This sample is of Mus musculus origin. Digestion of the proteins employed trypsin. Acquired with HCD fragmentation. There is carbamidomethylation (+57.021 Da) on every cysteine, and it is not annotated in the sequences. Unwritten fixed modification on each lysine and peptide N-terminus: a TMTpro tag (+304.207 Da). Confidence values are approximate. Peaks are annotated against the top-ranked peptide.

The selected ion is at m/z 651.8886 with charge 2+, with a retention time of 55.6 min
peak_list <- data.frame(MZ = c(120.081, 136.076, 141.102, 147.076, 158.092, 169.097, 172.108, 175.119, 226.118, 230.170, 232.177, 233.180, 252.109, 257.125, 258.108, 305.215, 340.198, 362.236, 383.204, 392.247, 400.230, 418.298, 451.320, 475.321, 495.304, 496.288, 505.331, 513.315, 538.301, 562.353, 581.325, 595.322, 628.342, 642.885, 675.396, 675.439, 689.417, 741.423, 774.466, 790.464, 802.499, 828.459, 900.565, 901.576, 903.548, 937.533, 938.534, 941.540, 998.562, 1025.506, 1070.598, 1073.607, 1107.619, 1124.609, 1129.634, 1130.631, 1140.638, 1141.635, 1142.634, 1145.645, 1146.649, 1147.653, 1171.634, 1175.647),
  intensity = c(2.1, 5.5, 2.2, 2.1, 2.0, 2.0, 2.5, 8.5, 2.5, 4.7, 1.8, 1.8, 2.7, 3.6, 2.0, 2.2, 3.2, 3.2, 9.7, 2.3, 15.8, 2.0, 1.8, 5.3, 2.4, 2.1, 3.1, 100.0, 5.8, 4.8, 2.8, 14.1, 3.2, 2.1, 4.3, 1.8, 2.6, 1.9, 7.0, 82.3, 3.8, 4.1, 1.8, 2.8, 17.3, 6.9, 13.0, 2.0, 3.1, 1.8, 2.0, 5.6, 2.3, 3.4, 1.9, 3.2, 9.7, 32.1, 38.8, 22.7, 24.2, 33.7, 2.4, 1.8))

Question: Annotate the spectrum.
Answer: int(PA-CO) at 141.102, y1-NH3 at 158.092, int(PA) at 169.097, y1 at 175.119, int(PAG) at 226.118, tag ion at 305.215, b1 at 362.236, y4-NH3 at 383.204, y4 at 400.230, b2 at 475.321, y5-NH3 at 496.288, y5 at 513.315, b3 at 562.353, y6 at 628.342, parent-H2O^2 at 642.885, b4 at 675.439, y7 at 741.423, b5 at 790.464, y8 at 828.459, b6 at 903.548, y9 at 941.540

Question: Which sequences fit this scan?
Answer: GLSLDIPAGR (prob. 99%)

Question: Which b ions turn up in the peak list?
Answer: b1, b2, b3, b4, b5 and b6.

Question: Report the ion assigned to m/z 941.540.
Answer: The ion y9 accounts for m/z 941.540: the last 9 residues (LSLDIPAGR), charge 1+.

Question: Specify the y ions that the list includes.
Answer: y1, y4, y5, y6, y7, y8 and y9.